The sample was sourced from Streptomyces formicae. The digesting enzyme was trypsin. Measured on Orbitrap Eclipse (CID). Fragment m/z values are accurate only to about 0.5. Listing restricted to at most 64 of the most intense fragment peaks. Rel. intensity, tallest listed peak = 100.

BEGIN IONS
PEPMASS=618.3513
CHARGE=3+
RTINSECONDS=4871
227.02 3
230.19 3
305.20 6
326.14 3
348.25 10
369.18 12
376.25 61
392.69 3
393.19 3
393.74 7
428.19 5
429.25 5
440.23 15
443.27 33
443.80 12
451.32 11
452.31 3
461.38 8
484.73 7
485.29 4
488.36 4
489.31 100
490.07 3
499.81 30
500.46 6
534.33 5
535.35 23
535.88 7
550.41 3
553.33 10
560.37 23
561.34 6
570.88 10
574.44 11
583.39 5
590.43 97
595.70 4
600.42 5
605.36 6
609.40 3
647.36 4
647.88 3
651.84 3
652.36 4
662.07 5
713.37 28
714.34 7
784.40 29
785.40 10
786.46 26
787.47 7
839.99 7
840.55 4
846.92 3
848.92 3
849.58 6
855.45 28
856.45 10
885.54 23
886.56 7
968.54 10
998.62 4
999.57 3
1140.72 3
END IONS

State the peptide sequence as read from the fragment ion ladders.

The neutral mass calculated from the precursor m/z 618.3513 and charge 3+ is 1852.032 Da.

y ladder, starting at 19.018 for water plus a proton, read from the C-terminus:
y 369.18: +350.16 = a gap (residues unknown)
y 440.23: +71.05 = A
y 553.33: +113.10 = L/I
y 713.37: +160.04 = C(+57.02)
y 784.40: +71.03 = A
y 855.45: +71.05 = A
y 968.54: +113.09 = L/I
Last y -> MH+ (whole peptide): 884.50 = a gap (residues unknown)

The b series is read from the N-terminus and starts from a proton (1.007):
b1 376.25: +375.24 = A with the terminal +304.21
b2 489.31: +113.06 = L/I
b3 560.37: +71.06 = A
b5 786.46: +226.09 = a gap that could be E + P, or L/I + L/I
b6 885.54: +99.08 = V
b7 998.62: +113.08 = L/I
b9 1140.72: +142.10 = possibly A + A

These singly charged ions give only part of the sequence: (tmtpro)-ALA<gap 226.09>VLAAC(cam)LA<gap 350.16>. I and L are not distinguished.

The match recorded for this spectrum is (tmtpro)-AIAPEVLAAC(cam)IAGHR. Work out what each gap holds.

The gap of 226.09 is PE, calculated 226.095.
The gap of 350.16 is GHR, calculated 350.181.
Calculated mass 1852.031 Da; observed 1852.032 Da.

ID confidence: 0.99
Fragment matches: 489.31 is b2+; 376.25 is b1+; 443.27 is b6++; 499.81 is b7++; 784.40 is y7+; 713.37 is y6+; 855.45 is y8+; 786.46 is b5+; 885.54 is b6+; 560.37 is b3+; 535.35 is b8++ or y5-H2O+; 440.23 is y4+; 369.18 is y3+; 348.25 is a1+; 968.54 is y9+; 785.40 is y7+ M+1; 570.88 is b9++; 856.45 is y8+ M+1; 553.33 is y5+; 461.38 is a2+; 839.99 is b14++; 787.47 is b5+ M+1; 484.73 is y9++; 714.34 is y6+ M+1; 886.56 is b6+ M+1; 561.34 is b3+ M+1; 428.19 is y8++; 534.33 is y10++; 998.62 is b7+; 647.36 is y12++; 1140.72 is b9+; 999.57 is b7+ M+1; 392.69 is y7++